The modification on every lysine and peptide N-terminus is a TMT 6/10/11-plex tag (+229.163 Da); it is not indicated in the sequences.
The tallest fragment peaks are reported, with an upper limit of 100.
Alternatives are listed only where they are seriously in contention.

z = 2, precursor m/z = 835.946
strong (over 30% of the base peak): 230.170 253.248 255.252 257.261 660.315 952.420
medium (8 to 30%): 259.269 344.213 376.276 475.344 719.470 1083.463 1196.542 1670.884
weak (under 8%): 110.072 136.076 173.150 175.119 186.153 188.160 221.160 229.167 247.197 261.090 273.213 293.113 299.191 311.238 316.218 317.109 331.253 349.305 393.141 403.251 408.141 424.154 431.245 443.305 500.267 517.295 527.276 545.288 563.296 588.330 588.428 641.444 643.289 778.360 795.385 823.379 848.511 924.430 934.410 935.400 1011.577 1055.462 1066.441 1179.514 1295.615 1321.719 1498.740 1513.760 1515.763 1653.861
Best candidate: NSNDYEMIVK
Confidence: 0.99
PTMs: only the fixed ones
Formula: C67[13C]8H121N15[15N]2O23S
Monoisotopic mass: 1669.8751 Da
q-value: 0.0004
Taxon: Pisum sativum
Observed mass: 1669.877 Da
Order taken from the database: none
Labelled peaks: 376.276 y1, 475.344 y2, 588.428 y3, 719.470 y4, 848.511 y5, 1011.577 y6, 344.213 b1, 431.245 b2, 545.288 b3, 660.315 b4, 823.379 b5, 952.420 b6, 1083.463 b7, 1196.542 b8, 1295.615 b9, 527.276 b3-H2O, 643.289 b4-NH3, 934.410 b6-H2O, 935.400 b6-NH3, 1066.441 b7-NH3, 1179.514 b8-NH3, 316.218 a1, 403.251 a2, 517.295 a3, 795.385 a5, 924.430 a6, 1055.462 a7, 1670.884 prec, 317.109 int SND, 393.141 int NDY, 408.141 int DYE, 424.154 int YEM, 136.076 imm. Y, 230.170 intact tag

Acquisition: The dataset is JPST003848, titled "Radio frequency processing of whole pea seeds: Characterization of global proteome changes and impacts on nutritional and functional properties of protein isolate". Sample from Lathyrus oleraceus subsp. oleraceus. Protein cleavage by trypsin. The peptides were measured on Q Exactive.